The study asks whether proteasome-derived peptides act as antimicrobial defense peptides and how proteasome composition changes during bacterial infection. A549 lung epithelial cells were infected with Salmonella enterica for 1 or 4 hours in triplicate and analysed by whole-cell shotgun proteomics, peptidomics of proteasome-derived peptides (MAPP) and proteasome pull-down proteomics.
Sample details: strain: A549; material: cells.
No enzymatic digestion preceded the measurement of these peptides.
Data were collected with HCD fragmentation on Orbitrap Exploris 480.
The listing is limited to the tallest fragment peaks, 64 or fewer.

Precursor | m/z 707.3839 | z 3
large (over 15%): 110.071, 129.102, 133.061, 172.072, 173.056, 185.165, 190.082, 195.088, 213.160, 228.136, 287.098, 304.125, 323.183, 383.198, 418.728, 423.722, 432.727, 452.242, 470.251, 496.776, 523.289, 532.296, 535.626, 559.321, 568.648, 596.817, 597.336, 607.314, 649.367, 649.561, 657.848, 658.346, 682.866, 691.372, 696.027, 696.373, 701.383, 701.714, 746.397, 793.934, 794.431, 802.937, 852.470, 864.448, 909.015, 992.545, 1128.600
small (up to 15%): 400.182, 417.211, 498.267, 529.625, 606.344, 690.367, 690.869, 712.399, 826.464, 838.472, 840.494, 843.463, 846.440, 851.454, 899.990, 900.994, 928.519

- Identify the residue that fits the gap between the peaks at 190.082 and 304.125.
  The gap is 114.043, which matches asparagine (N), residue mass 114.043.

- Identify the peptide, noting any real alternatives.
  HGKFHGTVKAENGKLVINGN, near certain, 99%

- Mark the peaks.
  110.071 is imm(H) | 852.470 is b(16)++ | 701.714 is prec-NH3+++ | 195.088 is b(2) | 909.015 is b(17)++ | 802.937 is b(15)++ | 304.125 is y(3) | 746.397 is b(14)++ | 864.448 is b(8) | 496.776 is b(9)++ | 133.061 is y(1) | 794.431 is b(15)-NH3++ | 190.082 is y(2) | 432.727 is b(8)++ | 701.383 is prec-H2O+++ | 1128.600 is y(11) | 172.072 is y(2)-H2O | 173.056 is y(2)-NH3 | 287.098 is y(3)-NH3 | 607.314 is b(5) | 532.296 is b(10)++ | 523.289 is b(10)-H2O++ | 793.934 is b(15)-H2O++ | 185.165 is int LV-CO | 992.545 is b(9) | 596.817 is b(11)++ | 452.242 is b(4)-H2O | 323.183 is b(3) | 423.722 is b(8)-H2O++ | 228.136 is int IN | 213.160 is int LV | 470.251 is b(4) | 383.198 is b(7)++ | 400.182 is y(4)-NH3 | 846.440 is b(8)-H2O | 843.463 is b(16)-H2O++ | 928.519 is y(9) | 417.211 is y(4)

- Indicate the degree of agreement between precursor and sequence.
  Against the calculated m/z of 707.3835, the error is +0.6 ppm.

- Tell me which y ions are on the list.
  y1, y2, y3, y4, y9 and y11.

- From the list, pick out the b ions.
  b2, b3, b4, b5, b7, b8, b9, b10, b11, b14, b15, b16 and b17.